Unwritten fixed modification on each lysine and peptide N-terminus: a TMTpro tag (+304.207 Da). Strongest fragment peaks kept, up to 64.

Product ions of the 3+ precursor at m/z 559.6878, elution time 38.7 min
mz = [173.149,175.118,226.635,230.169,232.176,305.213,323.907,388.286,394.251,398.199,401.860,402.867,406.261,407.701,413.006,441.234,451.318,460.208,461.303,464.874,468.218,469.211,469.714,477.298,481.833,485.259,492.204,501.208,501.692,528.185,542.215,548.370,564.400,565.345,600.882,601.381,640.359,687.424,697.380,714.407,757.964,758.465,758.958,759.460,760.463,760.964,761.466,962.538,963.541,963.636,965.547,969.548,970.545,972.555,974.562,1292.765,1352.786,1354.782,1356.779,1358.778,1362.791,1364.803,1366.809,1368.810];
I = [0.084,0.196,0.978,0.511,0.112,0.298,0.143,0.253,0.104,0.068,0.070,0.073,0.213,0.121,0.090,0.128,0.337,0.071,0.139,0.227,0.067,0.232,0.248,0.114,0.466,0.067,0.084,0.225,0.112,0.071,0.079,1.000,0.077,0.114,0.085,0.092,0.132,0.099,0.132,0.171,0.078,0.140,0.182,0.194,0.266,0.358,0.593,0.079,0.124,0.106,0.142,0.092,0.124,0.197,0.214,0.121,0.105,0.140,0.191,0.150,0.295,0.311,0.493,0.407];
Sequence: TAYGKPK
Confidence: high
Modifications: only the fixed ones
Chemical formula: C59[13C]21H132N12[15N]6O19
Explained intensity: 20%
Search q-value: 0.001
Protein: Inner nuclear membrane protein Man1 (Lemd3, Q9WU40)
Location: 450-456
Residues the ladder does not order: none
Peak assignments:
m/z 305.213: whole tag
m/z 406.261: b1
m/z 451.318: y1
m/z 477.298: b2
m/z 548.370: y2
m/z 565.345: b5(2+)
m/z 600.882: y5(2+)
m/z 601.381: y5(2+)+i
m/z 640.359: b3
m/z 697.380: b4
m/z 963.636: y3-NH3

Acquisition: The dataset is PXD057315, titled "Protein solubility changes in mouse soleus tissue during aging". Source organism: Mus musculus. The study examines how protein solubility changes in mouse soleus muscle during aging, profiling soluble and insoluble (insolubilome) protein fractions. Samples were multiplexed with 18-plex TMT, so each run holds a mix of conditions; the runs are basic pH reverse phase fractions of one TMT mix. The sample: run type: fraction series; material: soleus muscle; fraction: 30. The protein sample was treated with trypsin for digestion. Spectra from Orbitrap Exploris 480, fragmentation method HCD.